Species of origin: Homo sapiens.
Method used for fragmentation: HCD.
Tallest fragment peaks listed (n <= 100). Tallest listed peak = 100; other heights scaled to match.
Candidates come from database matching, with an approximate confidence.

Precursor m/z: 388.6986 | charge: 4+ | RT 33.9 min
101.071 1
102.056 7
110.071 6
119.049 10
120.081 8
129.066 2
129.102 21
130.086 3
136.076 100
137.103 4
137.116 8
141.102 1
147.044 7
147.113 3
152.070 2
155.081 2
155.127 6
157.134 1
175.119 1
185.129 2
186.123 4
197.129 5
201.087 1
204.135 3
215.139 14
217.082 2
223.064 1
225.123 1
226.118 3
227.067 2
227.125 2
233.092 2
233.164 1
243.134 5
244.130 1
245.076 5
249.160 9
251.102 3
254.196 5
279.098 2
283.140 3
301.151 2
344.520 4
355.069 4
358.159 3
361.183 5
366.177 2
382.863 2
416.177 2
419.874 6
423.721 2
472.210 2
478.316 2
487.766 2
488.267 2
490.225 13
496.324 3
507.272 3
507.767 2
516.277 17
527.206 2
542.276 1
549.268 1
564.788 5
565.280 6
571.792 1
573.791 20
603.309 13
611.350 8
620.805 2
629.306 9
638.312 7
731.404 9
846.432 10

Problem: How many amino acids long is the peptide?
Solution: A total of 13 residues.

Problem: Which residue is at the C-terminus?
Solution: Aspartate (D)

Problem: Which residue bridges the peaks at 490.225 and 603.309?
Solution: gap=113.084; residue=leucine or isoleucine (L/I); residue mass=113.084

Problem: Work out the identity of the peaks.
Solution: immonium Y at 136.076 | y10²⁺ at 573.791 | y9²⁺ at 516.277 | internal-LE-CO at 215.139 | y5 at 603.309 | y4 at 490.225 | y7 at 846.432 | y11-H2O²⁺ at 629.306 | a2 at 249.160 | y6 at 731.404 | immonium E at 102.056 | y11²⁺ at 638.312 | y10-NH3²⁺ at 565.280 | internal-LE at 243.134 | internal-EN[Deamidated] at 245.076 | y10-H2O²⁺ at 564.788 | y3 at 361.183 | internal-GK at 186.123 | y9³⁺ at 344.520 | internal-LEN[Deamidated] at 358.159 | y9-H2O²⁺ at 507.272 | y9-NH3²⁺ at 507.767 | y8²⁺ iso1 at 488.267 | internal-N[Deamidated]GKD at 416.177 | y7²⁺ at 423.721 | y8²⁺ at 487.766 | y4-H2O at 472.210 | internal-EN[Deamidated]-H2O at 227.067 | y10³⁺ at 382.863 | internal-EN[Deamidated]-CO at 217.082 | internal-N[Deamidated]GK at 301.151 | internal-KD at 244.130 | internal-LE-H2O at 225.123

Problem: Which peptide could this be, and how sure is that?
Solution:
#1 YLEN[Deamidated]GKDKLERAD (confident)

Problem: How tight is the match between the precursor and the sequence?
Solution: We calculate m/z 388.6967, so the error is +4.9 ppm.